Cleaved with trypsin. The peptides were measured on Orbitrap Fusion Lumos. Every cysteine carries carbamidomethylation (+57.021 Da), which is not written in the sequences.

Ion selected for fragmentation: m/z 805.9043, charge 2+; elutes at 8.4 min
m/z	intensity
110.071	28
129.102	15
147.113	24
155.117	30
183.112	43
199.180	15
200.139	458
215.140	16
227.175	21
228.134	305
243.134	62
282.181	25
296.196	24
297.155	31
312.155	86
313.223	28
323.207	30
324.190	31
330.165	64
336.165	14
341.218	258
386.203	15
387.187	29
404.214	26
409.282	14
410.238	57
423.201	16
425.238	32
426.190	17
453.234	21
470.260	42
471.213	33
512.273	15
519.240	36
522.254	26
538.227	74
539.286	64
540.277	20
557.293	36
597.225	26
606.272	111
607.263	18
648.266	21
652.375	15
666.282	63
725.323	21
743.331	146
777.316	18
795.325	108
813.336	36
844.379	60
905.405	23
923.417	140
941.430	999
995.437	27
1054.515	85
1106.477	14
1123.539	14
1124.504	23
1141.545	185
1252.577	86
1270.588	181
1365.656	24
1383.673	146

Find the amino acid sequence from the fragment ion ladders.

The precursor sits at m/z 805.9043 with charge 2+, so the neutral mass is 1609.794 Da.

y series from the C-terminal end, starting value H2O + H+ (19.018):
y1 147.113: +128.095 = K
y3 404.214: +257.101 = a gap consistent with A + W, or C(+57.02) + P, or E + Q
y4 519.240: +115.026 = D
y5 606.272: +87.032 = S
y6 743.331: +137.059 = H
y7 844.379: +101.048 = T
y8 941.430: +97.051 = P
y9 1054.515: +113.085 = L/I
y10 1141.545: +87.030 = S
y11 1270.588: +129.043 = E
y12 1383.673: +113.085 = L/I
From: last y ion; to: whole peptide (MH+); difference: 227.13 = a gap consistent with A + R, or L/I + N, or Q + V

b fragments, read from the N-terminus, starting with one proton (1.007):
b2 228.134: +227.127 = a gap consistent with A + R, or L/I + N, or Q + V
b3 341.218: +113.084 = L/I
b4 470.260: +129.042 = E
b5 557.293: +87.033 = S

The steps fix {227.127}LESLPTHSD{257.101}K, where a mass stands for residues that they leave open. L = Leu or Ile.

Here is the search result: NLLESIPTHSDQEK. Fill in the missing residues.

NL weighs 227.127, for the gap of 227.127.
QE weighs 257.101, for the gap of 257.101.
The peptide's calculated mass is 1609.795 Da.

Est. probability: 99%
Fragment matches:
mz,ion
147.113,y1
404.214,y3
519.240,y4
606.272,y5
743.331,y6
844.379,y7
941.430,y8
1054.515,y9
1141.545,y10
1270.588,y11
1383.673,y12
228.134,b2
341.218,b3
470.260,b4
557.293,b5
129.102,y1-H2O
386.203,y3-H2O
387.187,y3-NH3
725.323,y6-H2O
923.417,y8-H2O
1123.539,y10-H2O
1252.577,y11-H2O
1365.656,y12-H2O
323.207,b3-H2O
324.190,b3-NH3
453.234,b4-NH3
539.286,b5-H2O
200.139,a2
313.223,a3
199.180,LL-CO internal
215.140,LE-CO internal
227.175,LL internal
243.134,LE internal
312.155,LES-H2O internal
330.165,LES internal
336.165,PTH internal
423.201,PTHS internal
538.227,PTHSD internal
666.282,PTHSDQ internal
110.071,immonium H